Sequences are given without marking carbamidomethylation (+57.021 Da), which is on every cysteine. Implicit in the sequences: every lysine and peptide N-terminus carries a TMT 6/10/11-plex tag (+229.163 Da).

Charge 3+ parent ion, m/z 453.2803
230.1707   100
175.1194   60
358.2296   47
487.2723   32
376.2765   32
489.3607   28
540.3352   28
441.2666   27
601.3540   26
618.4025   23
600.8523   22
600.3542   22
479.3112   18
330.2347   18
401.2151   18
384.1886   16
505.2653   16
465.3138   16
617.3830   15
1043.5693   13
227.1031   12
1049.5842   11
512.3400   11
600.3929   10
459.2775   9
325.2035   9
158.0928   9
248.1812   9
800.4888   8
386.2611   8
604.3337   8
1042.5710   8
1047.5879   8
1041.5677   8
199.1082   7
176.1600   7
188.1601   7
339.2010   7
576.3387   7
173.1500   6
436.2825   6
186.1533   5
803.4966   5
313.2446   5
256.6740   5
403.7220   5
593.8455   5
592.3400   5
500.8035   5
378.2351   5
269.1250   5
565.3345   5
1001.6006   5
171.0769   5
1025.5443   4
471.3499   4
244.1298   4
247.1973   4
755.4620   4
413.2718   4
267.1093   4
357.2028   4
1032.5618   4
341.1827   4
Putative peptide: QELKPER, probability 0.95
Chemical formula: C54[13C]8H106N14[15N]2O17
Monoisotopic mass: 1356.8131 Da
Share of listed intensity explained: 43%
Bonds covered: 5 of 6
Protein's organism: Mus musculus
Observed mass: 1356.819 Da
Peak assignments: 175.12: y1; 401.22: y3; 436.28: y5++; 500.80: y6++; 358.23: b1; 487.27: b2; 600.35: b3; 479.31: b4++; 158.09: y1-NH3; 384.19: y3-NH3; 330.23: a1; 459.28: a2; 600.39: ELK internal; 230.17: tag ion

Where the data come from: Material from Mus musculus was analysed. Conditions of this sample: material: spinal cord, Triton X-100 insoluble fraction; extract: 0.5% Triton X-100 insoluble fraction. The proteins were cleaved with trypsin. The mass spectrometer used for acquisition was Orbitrap Fusion Lumos.